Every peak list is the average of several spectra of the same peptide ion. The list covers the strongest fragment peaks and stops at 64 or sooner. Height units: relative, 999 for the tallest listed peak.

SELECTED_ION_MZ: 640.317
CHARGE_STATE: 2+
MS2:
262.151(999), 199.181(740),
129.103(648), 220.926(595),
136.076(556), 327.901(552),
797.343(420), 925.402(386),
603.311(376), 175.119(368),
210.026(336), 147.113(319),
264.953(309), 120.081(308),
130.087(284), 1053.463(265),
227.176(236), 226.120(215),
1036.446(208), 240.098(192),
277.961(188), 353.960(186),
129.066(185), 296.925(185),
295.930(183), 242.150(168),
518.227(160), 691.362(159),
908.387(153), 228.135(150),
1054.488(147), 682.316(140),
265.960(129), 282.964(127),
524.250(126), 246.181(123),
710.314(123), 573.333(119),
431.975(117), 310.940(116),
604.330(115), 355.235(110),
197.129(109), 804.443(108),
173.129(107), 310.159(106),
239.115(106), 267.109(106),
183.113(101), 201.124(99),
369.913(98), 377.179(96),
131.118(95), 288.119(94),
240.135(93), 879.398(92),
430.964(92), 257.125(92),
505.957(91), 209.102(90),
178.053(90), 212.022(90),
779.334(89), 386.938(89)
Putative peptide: LLQQS(+27.99)GTFDSR (prob. 70%) / LLQQSGT(+27.99)FDSR (prob. 25%)
Species: Escherichia coli
Peak annotations, taking the likeliest candidate:
120.08 F immonium
175.12 y1
199.18 a2
227.18 b2
262.15 y2
355.24 b3
377.18 y3
518.23 y9-18^2+
524.25 y4
682.32 y6
779.33 y7-18
797.34 y7
925.40 y8
1053.46 y9

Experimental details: Sample from Escherichia coli. Which fragmentation method? HCD.